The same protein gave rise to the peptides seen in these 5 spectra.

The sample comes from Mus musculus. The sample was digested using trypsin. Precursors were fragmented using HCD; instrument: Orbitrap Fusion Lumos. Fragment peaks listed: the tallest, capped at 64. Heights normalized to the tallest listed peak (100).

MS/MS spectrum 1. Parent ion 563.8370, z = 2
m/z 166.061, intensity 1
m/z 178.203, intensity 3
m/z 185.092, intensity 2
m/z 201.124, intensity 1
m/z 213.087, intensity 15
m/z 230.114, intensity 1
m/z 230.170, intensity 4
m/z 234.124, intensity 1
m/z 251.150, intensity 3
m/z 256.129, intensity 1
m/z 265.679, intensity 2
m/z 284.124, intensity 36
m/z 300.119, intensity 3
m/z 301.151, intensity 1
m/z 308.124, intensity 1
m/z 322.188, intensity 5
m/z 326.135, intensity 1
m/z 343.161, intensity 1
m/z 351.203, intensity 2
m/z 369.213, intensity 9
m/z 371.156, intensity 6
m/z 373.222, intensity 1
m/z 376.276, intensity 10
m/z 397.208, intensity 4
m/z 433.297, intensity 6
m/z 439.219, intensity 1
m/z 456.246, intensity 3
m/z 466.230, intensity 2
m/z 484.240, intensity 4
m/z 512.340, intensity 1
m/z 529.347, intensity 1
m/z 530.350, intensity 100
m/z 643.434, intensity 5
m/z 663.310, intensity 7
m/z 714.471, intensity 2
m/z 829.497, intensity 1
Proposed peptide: LSPDAIPGK(tmt)
Reliability: very strong, 99%
What each peak is: 530.350 y3; 284.124 PDA internal; 213.087 PD internal; 376.276 y1; 433.297 y2; 371.156 SPDA internal; 643.434 y4; 484.240 b5; 230.170 whole tag; 397.208 PDAI internal; 456.246 a5; 300.119 SPD internal; 466.230 b5-H2O; 185.092 SP internal; 714.471 y5; 829.497 y6; 201.124 b2; 512.340 y3-H2O

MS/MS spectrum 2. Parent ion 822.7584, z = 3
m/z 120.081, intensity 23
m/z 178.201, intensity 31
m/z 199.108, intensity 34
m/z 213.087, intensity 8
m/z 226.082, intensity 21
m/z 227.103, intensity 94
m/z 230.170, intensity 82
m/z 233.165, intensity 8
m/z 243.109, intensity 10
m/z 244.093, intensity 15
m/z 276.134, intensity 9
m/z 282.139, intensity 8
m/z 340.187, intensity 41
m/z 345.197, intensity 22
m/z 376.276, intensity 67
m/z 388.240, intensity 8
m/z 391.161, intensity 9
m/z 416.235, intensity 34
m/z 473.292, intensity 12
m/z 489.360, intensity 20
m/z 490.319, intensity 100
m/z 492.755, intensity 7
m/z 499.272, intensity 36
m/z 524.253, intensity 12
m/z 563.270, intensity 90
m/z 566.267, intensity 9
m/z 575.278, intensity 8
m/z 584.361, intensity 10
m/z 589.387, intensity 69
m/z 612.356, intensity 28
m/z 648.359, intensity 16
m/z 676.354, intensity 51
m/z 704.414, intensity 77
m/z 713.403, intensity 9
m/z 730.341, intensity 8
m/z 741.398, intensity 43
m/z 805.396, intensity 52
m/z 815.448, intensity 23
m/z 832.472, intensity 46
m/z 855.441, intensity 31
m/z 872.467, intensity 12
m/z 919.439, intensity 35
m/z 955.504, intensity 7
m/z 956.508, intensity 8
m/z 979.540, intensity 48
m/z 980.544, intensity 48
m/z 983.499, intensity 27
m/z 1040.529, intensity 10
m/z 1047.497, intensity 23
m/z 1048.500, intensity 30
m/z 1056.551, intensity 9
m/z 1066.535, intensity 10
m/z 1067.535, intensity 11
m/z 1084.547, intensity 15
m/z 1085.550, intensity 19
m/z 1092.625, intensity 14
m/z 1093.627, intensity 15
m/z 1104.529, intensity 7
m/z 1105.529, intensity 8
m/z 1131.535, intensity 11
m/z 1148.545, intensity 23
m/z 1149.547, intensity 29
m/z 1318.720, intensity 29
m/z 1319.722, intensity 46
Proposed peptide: (tmt)-DAM(ox)LENQTPELFQDVNK(tmt)
Reliability: very strong, 99%
What each peak is: 490.319 y2; 227.103 PE internal; 563.270 b3; 230.170 whole tag; 704.414 y4; 589.387 y3; 376.276 y1; 805.396 b5; 676.354 b4; 980.544 y6 M+1; 979.540 y6; 832.472 y5; 1319.722 y9 M+1; 741.398 b5-CH4SO; 340.187 PEL internal; 499.272 b3-CH4SO; 919.439 b6; 199.108 TP internal; 416.235 b2; 855.441 b6-CH4SO; 1048.500 b7 M+1; 1318.720 y9; 1149.547 b8 M+1; 612.356 b4-CH4SO; 983.499 b7-CH4SO; 1047.497 b7; 815.448 y5-NH3; 120.081 imm. F; 1148.545 b8; 345.197 b1; 226.082 EN-H2O internal; 1085.550 b8-CH4SO M+1; 648.359 a4; 1093.627 y7 M+1; 244.093 EN internal; 1084.547 b8-CH4SO; 1092.625 y7; 473.292 y2-NH3; 243.109 NQ internal; 276.134 FQ internal; 391.161 FQD internal; 730.341 PELFQD internal; 388.240 a2

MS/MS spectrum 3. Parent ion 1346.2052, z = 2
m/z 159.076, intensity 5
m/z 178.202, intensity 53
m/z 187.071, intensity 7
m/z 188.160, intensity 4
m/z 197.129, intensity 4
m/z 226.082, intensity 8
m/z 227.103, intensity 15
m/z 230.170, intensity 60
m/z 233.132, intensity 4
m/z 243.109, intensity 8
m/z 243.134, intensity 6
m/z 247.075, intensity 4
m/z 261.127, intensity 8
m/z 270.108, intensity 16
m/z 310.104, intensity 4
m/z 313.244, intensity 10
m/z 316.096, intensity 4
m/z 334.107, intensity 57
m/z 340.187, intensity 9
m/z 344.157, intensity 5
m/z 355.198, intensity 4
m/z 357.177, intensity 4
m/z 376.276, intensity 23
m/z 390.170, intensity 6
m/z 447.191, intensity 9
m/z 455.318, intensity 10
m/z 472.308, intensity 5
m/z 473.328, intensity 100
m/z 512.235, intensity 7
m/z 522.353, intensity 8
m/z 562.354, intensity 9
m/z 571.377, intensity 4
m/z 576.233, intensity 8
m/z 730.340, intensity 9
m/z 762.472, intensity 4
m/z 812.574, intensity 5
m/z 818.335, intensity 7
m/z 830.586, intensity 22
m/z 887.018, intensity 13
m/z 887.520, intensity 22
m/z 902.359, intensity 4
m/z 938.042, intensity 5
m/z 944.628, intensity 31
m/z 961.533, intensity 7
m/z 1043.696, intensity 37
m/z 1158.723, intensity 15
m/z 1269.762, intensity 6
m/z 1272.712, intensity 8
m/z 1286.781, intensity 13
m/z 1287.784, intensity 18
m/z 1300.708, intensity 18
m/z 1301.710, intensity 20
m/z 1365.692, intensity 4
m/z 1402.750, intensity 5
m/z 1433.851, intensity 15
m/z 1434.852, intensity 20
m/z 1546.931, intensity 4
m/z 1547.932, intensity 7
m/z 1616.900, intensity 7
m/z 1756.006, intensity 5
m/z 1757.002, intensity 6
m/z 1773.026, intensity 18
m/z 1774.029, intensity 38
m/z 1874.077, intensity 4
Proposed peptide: DAM(ox)LENQTPELFQDVNK(tmt)PK(tmt)
Reliability: very strong, 99%
What each peak is: 473.328 y2; 230.170 whole tag; 334.107 b3; 1774.029 y11 M+1; 1043.696 y5; 944.628 y4; 376.276 y1; 830.586 y3; 887.520 y11 2+ M+1; 1434.852 y8 M+1; 1773.026 y11; 1287.784 y7 M+1; 270.108 b3-CH4SO; 227.103 PE internal; 1158.723 y6; 1433.851 y8; 1286.781 y7; 887.018 y11 2+; 455.318 y2-H2O; 730.340 PELFQD internal; 447.191 b4; 340.187 PEL internal; 261.127 M(ox)L internal; 243.109 NQ internal; 576.233 b5; 512.235 b5-CH4SO; 818.335 b7; 187.071 b2; 1757.002 y11-NH3 M+1; 390.170 M(ox)LE internal; 1269.762 y7-NH3; 243.134 LE internal; 472.308 NK(tmt) internal; 812.574 y3-H2O; 1756.006 y11-NH3; 159.076 a2; 344.157 NQT internal; 357.177 LEN internal; 233.132 M(ox)L-CO internal; 571.377 VNK(tmt) internal; 1874.077 y12; 902.359 b8-NH3; 1546.931 y9; 316.096 b3-H2O

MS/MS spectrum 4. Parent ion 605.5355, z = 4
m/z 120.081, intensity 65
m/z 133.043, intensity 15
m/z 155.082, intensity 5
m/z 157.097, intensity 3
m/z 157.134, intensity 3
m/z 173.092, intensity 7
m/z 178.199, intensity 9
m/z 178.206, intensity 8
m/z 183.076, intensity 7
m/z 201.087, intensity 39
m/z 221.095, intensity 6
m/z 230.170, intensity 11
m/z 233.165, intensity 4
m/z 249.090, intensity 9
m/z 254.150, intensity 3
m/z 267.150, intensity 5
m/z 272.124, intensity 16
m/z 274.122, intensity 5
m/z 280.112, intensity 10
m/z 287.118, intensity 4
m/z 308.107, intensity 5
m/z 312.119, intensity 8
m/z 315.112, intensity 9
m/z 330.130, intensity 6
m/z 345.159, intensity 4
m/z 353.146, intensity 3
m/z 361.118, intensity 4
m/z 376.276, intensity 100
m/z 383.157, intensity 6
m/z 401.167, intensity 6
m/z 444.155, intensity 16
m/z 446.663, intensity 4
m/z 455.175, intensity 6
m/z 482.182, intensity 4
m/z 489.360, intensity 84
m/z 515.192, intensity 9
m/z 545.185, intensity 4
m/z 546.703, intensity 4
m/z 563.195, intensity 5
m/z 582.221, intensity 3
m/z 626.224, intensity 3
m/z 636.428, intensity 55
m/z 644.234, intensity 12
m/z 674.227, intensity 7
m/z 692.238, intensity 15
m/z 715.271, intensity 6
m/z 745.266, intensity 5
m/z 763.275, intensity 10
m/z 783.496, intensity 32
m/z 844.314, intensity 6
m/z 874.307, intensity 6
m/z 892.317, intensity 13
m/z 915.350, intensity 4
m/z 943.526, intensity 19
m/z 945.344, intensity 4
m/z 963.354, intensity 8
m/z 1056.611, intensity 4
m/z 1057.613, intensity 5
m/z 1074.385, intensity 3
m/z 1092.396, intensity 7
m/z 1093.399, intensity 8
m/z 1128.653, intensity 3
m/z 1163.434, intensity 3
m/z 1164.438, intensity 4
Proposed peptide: M(ox)TPGC(cam)EAEAEAEALC(cam)FFIK(tmt)
Reliability: very strong, 98%
What each peak is: 376.276 y1; 489.360 y2; 120.081 imm. F; 636.428 y3; 201.087 EA internal; 783.496 y4; 943.526 y5; 272.124 AEA internal; 444.155 PGC(cam)E internal; 133.043 imm. C(cam); 692.238 b6; 892.317 b8; 644.234 PGC(cam)EAE internal; 230.170 whole tag; 763.275 b7; 280.112 C(cam)F-CO internal; 249.090 b2; 515.192 PGC(cam)EA internal; 315.112 PGC(cam) internal; 963.354 b9; 312.119 EAE-H2O internal; 1093.399 b10 M+1; 1092.396 b10; 173.092 EA-CO internal; 674.227 b6-H2O; 183.076 EA-H2O internal; 221.095 a2; 874.307 b8-H2O; 401.167 EAEA internal; 455.175 C(cam)FF internal; 330.130 EAE internal; 745.266 b7-H2O; 308.107 C(cam)F internal; 563.195 b5; 1057.613 y6 M+1; 155.082 PG internal; 274.122 LC(cam) internal; 945.344 b9-H2O; 545.185 b5-H2O; 345.159 ALC(cam) internal; 1164.438 b11 M+1; 1056.611 y6; 361.118 C(cam)EA internal; 1074.385 b10-H2O; 1163.434 b11

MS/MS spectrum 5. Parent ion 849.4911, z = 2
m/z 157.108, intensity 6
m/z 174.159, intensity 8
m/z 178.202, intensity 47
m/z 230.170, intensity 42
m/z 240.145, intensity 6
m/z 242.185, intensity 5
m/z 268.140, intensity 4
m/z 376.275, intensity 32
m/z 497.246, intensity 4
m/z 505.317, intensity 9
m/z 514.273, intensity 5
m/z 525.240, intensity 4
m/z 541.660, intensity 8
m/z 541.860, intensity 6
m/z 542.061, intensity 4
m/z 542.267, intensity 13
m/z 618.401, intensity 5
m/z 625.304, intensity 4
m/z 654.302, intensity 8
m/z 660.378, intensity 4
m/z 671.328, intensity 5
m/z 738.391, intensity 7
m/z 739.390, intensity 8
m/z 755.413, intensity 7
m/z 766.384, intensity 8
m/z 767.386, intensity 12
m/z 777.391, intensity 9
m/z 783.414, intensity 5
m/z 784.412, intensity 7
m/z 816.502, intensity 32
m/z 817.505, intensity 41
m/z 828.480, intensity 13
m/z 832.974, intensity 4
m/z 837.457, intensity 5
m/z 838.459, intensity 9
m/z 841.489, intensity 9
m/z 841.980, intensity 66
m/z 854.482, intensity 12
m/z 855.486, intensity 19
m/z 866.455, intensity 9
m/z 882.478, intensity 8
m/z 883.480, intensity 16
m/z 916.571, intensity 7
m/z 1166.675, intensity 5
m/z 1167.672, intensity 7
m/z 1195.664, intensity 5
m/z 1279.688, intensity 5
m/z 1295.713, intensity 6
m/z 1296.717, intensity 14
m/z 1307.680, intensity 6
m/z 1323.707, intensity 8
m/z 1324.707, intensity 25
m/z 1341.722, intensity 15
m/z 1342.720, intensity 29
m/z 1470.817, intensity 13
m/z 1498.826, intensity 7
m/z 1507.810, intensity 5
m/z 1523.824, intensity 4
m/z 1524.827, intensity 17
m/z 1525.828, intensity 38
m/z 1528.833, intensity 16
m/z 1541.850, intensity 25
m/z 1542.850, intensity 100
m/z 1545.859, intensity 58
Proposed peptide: RQQEQLVPTLEK(tmt)
Reliability: very strong, 99%
What each peak is: 230.170 whole tag; 376.275 y1; 816.502 y5; 542.267 b4; 854.482 a7; 505.317 y2; 882.478 b7; 766.384 b6-NH3; 755.413 a6; 514.273 a4; 783.414 b6; 618.401 y3; 268.140 b2-NH3; 525.240 b4-NH3

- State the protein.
  Fatty acid synthase (Fasn, P19096).